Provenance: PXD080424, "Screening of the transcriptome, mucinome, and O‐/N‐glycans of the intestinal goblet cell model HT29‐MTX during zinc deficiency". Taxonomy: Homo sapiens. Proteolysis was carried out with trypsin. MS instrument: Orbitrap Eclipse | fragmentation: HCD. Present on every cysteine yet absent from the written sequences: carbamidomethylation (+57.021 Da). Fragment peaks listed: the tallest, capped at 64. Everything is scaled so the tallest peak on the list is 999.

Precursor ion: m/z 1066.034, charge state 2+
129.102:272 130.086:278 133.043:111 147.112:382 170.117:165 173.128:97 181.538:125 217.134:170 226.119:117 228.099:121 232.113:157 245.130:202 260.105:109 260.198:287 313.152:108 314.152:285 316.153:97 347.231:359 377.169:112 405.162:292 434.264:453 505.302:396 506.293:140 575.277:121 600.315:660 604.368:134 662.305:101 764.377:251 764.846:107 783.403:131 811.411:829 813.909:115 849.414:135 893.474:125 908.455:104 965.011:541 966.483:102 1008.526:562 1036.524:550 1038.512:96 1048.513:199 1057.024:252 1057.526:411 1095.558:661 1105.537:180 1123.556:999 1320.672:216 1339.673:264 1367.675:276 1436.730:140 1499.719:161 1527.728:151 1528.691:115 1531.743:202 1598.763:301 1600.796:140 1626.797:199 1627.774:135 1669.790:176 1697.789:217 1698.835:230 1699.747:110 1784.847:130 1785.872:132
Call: SDLQRPNPQSPFCVASSLK, probability 0.99
Modified residues: only the fixed ones
Chemical formula: C91H147N27O30S
Calculated mass: 2130.0528 Da
Share of listed intensity explained: 70%
Cleavages seen: 14 of 18
Source protein: Mucin-13 (MUC13, Q9H3R2)
Residues: 348-366
Peak annotations: 129.102 y1-H2O+; 130.086 y1-NH3+; 133.043 imm. C(cam); 147.112 y1+; 217.134 internal-PF-CO; 226.119 internal-PQ; 245.130 internal-PF; 260.198 y2+; 313.152 internal-PQS; 316.153 b3+; 347.231 y3+; 405.162 internal-PFC; 434.264 y4+; 505.302 y5+; 600.315 b5+; 604.368 y6+; 662.305 internal-PFCVAS; 811.411 b7+; 849.414 b15++; 908.455 b8+; 965.011 y17++; 1008.526 y9+; 1036.524 b9+; 1057.024 p-H2O++; 1057.526 p-NH3++; 1095.558 y10+; 1105.537 b10-H2O+; 1123.556 b10+; 1320.672 y12+; 1367.675 b12+; 1499.719 a13+; 1527.728 b13+; 1626.797 b14+; 1784.847 b16+